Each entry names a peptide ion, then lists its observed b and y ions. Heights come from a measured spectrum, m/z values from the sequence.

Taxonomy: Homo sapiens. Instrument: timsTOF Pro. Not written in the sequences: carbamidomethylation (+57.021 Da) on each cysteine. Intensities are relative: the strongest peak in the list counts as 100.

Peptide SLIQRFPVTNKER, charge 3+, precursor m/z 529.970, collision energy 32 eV
(432.26,42) "y3"
(598.37,27) "b5"
(637.85,58) "y10++"
(647.35,66) "y5"
(694.39,100) "y11++"
(745.44,61) "b6"
(746.42,36) "y6"
(843.47,61) "y7"
(990.54,73) "y8"

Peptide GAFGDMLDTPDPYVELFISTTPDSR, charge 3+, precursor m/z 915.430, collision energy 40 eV
(262.15,65) "y2"
(276.13,31) "b3"
(448.18,34) "b5"
(474.23,55) "y4"
(512.26,64) "y9++"
(575.28,60) "y5"
(579.22,70) "b6"
(676.33,63) "y6"
(692.31,49) "b7"
(763.36,66) "y7"
(764.39,6) "y13++"
(807.33,32) "b8"
(812.91,100) "y14++"
(876.44,62) "y8"
(908.38,56) "b9"
(918.95,78) "y16++"
(1023.51,41) "y9"
(1120.46,35) "b11"
(1136.59,38) "y10"
(1265.64,25) "y11"

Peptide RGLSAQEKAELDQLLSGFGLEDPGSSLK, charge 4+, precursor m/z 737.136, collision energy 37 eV
(260.20,37) "y2"
(307.17,42) "b6++"
(347.23,10) "y3"
(414.25,24) "b4"
(434.26,27) "y4"
(435.74,56) "b8++"
(471.26,38) "b9++"
(485.28,22) "b5"
(535.78,67) "b10++"
(588.34,67) "y6"
(592.33,83) "b11++"
(613.34,26) "b6"
(647.32,23) "y13++"
(649.84,64) "b12++"
(703.36,56) "y7"
(713.87,44) "b13++"
(742.38,32) "b7"
(770.41,100) "b14++"
(826.95,56) "b15++"
(832.40,44) "y8"
(870.47,10) "b16++"
(870.48,39) "b8"
(898.98,31) "b17++"
(941.52,40) "b9"
(945.49,34) "y9"
(1001.02,4) "b19++"
(1002.51,39) "y10"
(1057.57,36) "b20++"
(1070.56,26) "b10"
(1149.58,28) "y11"
(1206.60,36) "y12"
(1293.63,27) "y13"
(1298.67,24) "b12"

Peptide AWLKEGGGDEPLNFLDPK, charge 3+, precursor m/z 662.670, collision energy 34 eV
(371.21,54) "b3"
(472.27,57) "y8++"
(472.28,55) "y4"
(619.34,100) "y5"
(628.35,52) "b5"
(733.39,76) "y6"
(744.35,44) "y14++"
(846.47,42) "y7"
(914.44,42) "b9"
(943.52,42) "y8"
(1043.48,63) "b10"

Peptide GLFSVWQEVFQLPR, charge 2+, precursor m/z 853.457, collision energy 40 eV
(318.18,73) "b3"
(385.26,83) "y3"
(405.21,30) "b4"
(513.31,60) "y4"
(660.38,100) "y5"
(690.36,90) "b6"
(759.45,86) "y6"
(818.42,58) "b7"
(888.49,57) "y7"
(947.46,47) "b8"
(1016.55,58) "y8"
(1046.53,49) "b9"
(1193.60,31) "b10"
(1202.63,79) "y9"
(1301.70,86) "y10"
(1434.74,11) "b12"

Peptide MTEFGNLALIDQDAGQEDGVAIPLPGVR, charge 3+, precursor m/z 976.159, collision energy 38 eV
(428.26,40) "y4"
(509.21,35) "b4"
(541.35,28) "y5"
(638.40,100) "y6"
(680.27,42) "b6"
(739.90,43) "y15++"
(751.48,19) "y7"
(793.35,45) "b7"
(822.52,49) "y8"
(861.44,51) "y17++"
(864.39,30) "b8"
(918.96,43) "y18++"
(921.59,29) "y9"
(975.50,32) "y19++"
(977.48,23) "b9"
(978.61,31) "y10"
(1032.04,31) "y20++"
(1067.56,27) "y21++"
(1090.56,32) "b10"
(1093.64,41) "y11"
(1576.73,5) "b15"

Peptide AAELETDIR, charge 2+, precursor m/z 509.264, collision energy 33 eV
(272.12,39) "b3"
(288.20,86) "y2"
(403.23,70) "y3"
(504.28,45) "y4"
(615.30,52) "b6"
(633.32,100) "y5"
(746.40,54) "y6"
(875.45,44) "y7"
(946.48,46) "y8"

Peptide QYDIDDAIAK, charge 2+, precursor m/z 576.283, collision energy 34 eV
(331.23,36) "y3"
(402.27,23) "y4"
(517.30,100) "y5"
(632.33,35) "y6"
(745.41,45) "y7"
(860.44,52) "y8"

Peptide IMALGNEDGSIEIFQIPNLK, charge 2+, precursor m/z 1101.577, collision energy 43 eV
(316.17,66) "b3"
(429.25,53) "b4"
(471.29,100) "y4"
(584.38,30) "y5"
(712.44,32) "y6"
(729.36,35) "b7"
(844.39,34) "b8"
(859.50,63) "y7"
(972.59,64) "y8"
(988.44,27) "b10"
(1101.52,12) "b11"
(1101.63,43) "y9"
(1230.57,19) "b12"
(1343.65,13) "b13"
(1473.79,57) "y13"